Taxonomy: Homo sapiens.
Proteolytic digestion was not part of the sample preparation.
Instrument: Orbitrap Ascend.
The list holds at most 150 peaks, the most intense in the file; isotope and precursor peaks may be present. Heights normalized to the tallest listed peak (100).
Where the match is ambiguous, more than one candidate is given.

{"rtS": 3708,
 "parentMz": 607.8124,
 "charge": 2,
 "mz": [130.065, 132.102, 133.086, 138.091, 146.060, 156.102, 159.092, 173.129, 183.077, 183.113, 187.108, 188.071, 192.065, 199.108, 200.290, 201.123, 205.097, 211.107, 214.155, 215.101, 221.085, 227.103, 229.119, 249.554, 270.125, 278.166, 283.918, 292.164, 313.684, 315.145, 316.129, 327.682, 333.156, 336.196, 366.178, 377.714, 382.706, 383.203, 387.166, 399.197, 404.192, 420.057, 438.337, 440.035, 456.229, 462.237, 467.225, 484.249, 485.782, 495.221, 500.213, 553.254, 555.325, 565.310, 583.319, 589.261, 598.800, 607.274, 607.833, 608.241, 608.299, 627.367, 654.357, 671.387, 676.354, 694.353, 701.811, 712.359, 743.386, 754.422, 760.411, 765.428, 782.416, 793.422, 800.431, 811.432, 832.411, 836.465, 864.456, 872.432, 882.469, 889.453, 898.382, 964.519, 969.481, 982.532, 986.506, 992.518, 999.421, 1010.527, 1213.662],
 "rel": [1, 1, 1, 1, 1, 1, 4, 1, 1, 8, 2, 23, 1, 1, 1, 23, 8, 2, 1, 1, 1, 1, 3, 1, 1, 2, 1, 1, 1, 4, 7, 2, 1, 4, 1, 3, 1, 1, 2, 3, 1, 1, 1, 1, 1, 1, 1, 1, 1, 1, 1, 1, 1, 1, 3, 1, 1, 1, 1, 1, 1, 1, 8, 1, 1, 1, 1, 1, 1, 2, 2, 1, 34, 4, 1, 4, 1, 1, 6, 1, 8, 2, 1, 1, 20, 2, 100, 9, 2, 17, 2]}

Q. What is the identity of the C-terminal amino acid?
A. Residue: tryptophan (W).

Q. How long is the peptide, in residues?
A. The peptide has 10 residues.

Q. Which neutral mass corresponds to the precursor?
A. It is 1213.610 Da, since (m/z − 1.00728) × 2 gives that value.

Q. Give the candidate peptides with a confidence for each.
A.
1. EVPERTVAQW (near certain)

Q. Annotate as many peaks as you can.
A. y1 (205.097), y2 (333.156), y3 (404.192), y6 (760.411), y7 (889.453), y8 (986.506), b2 (229.119), b6 (712.359), b7 (811.432), b8 (882.469), b9 (1010.527), y2-H2O (315.145), y2-NH3 (316.129), y3-NH3 (387.166), y6-NH3 (743.386), y7-NH3 (872.432), y8-NH3 (969.481), b2-H2O (211.107), b6-H2O (694.353), b7-H2O (793.422), b8-H2O (864.456), b9-H2O (992.518), a2 (201.123), a9 (982.532), int PE-CO (199.108), int PE (227.103), int PER (383.203), int PERT (484.249), int PERTV (583.319), int PERTVA (654.357), Imm-W (159.092)

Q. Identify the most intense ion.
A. That peak, m/z 986.506, is y8: the last 8 residues (PERTVAQW), charge 1+.